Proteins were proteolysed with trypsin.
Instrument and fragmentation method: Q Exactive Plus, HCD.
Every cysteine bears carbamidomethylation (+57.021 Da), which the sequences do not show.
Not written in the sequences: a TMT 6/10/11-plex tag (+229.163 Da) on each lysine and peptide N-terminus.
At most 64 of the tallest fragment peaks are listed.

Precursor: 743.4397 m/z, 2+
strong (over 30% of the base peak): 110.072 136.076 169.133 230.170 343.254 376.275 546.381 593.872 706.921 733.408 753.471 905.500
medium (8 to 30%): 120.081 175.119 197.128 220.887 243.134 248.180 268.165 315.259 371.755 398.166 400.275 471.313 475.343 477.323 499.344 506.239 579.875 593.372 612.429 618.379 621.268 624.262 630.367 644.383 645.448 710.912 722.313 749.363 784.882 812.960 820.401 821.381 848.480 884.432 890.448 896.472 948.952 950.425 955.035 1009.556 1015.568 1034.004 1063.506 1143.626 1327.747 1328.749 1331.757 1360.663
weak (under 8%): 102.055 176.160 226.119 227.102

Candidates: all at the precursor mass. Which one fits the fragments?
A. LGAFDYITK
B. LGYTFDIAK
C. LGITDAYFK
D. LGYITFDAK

Candidate A: LGAFDYITK.

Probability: 99%
Fragment ions: {"immonium F": 120.08, "immonium Y": 136.08, "whole tag": 230.17, "a1": 315.26, "b1": 343.25, "y1": 376.28, "b2": 400.28, "b3": 471.31, "y2": 477.32, "b4": 618.38, "b5": 733.41, "y4": 753.47, "b6": 896.47, "b7": 1009.56, "y6": 1015.57, "y8": 1143.63}